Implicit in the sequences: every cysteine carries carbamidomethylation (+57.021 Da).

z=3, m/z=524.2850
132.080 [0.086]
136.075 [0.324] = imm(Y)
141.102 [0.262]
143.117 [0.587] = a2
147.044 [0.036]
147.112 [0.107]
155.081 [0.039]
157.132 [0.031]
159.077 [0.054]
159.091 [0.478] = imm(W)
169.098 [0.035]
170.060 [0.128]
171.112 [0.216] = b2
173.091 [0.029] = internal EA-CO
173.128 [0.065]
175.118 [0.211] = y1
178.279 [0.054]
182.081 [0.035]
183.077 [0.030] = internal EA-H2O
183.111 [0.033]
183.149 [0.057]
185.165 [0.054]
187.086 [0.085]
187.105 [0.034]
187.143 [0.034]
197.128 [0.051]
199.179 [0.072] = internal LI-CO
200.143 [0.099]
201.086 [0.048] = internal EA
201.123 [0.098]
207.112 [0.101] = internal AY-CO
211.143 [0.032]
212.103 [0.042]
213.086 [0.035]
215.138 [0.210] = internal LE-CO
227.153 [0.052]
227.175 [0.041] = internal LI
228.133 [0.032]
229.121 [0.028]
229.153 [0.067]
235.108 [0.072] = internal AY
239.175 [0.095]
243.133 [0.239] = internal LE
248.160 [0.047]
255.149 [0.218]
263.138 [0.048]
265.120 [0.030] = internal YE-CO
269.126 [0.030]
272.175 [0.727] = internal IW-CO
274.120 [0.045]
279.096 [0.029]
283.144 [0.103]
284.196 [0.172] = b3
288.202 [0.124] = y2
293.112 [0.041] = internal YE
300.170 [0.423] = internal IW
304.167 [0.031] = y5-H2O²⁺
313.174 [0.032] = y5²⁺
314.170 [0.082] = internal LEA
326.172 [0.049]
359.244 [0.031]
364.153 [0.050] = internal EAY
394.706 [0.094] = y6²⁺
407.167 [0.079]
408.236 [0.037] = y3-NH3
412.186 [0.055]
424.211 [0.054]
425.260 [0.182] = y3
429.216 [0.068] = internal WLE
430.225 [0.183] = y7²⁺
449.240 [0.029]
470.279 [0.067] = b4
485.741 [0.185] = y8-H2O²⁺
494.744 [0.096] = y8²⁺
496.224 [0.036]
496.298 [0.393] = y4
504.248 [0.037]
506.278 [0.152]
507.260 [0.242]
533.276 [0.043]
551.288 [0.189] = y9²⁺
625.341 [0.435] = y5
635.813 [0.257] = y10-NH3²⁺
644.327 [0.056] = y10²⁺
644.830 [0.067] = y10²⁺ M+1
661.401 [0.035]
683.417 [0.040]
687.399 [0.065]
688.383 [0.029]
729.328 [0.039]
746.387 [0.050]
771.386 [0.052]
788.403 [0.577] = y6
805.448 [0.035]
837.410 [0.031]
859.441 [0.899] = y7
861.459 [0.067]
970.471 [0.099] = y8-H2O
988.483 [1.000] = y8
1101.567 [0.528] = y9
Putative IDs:
1. GLIWLEAYEAHLR, probability 99%
Molecular formula: C74H111N19O19; Calculated mass: 1569.8304 Da; Precursor mass error: +1.8 ppm

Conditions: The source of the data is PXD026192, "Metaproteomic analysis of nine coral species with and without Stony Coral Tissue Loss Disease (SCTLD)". The proteins had been digested by trypsin. Spectrometer: Orbitrap Fusion Lumos.